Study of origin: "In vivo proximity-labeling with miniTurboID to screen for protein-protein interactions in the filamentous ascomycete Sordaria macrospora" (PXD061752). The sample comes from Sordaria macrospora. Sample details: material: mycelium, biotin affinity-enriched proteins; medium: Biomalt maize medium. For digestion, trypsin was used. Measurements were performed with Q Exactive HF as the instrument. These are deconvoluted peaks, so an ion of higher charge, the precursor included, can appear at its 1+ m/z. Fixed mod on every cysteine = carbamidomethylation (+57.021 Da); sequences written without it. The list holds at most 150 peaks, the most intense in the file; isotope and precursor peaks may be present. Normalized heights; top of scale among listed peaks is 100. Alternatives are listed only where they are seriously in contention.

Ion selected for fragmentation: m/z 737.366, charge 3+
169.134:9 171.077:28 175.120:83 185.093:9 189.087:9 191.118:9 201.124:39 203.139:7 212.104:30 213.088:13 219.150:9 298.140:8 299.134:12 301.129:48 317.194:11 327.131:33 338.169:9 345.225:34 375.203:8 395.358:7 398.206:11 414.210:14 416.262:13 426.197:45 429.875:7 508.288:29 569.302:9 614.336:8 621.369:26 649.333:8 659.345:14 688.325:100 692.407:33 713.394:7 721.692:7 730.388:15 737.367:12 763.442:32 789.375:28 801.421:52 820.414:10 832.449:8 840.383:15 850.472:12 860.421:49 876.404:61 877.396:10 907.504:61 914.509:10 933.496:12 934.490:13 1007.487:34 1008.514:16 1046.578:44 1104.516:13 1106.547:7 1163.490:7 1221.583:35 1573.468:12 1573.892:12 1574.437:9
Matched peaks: 175.120 y1, 189.087 a2, 375.203 y3, 569.302 b5, 688.325 y6, 789.375 b7, 860.421 b8, 876.404 y8, 1007.487 b9, 1104.516 y10, 1106.547 b10, 1221.583 b11
Candidates:
  TDRPVGYAFVDLSTPSEAER (probable, 90%)
Monoisotopic mass: 2209.0651 Da
Backbone bonds with an ion: 10 of 19
Species: Sordaria macrospora
Order taken from the database: T1-V5, G6-Y7, S13-T14, P15-E17, A18-E19